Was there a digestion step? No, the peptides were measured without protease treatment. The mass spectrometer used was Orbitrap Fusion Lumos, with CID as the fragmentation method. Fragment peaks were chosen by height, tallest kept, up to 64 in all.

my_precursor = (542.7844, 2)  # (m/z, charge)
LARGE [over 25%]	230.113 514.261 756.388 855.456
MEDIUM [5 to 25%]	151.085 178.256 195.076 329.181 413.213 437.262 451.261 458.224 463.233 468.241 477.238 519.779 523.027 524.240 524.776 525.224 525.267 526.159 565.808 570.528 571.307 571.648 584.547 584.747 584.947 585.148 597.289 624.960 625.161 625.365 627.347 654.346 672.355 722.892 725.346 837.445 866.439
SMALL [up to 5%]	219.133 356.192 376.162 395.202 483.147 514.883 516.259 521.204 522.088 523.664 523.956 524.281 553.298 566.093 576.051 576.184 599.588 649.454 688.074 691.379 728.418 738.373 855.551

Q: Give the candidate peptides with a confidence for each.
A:
1. TQVELTGHSI | 99%

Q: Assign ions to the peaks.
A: 855.46 [y8], 230.11 [b2], 756.39 [y7], 514.26 [y5], 413.21 [y4], 627.35 [y6], 329.18 [b3], 571.31 [b5], 477.24 [b9++], 837.45 [y8-H2O], 458.22 [b4], 672.36 [b6], 654.35 [b6-H2O], 866.44 [b8], 395.20 [y4-H2O], 738.37 [y7-H2O], 356.19 [y3], 219.13 [y2], 553.30 [b5-H2O]

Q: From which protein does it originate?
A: Endothelial PAS domain-containing protein 1 (EPAS1, Q99814), residues 122 to 131.

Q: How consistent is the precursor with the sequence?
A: Calculation gives m/z 542.7853, hence an error of -1.6 ppm.

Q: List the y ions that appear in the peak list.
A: y2, y3, y4, y5, y6, y7 and y8.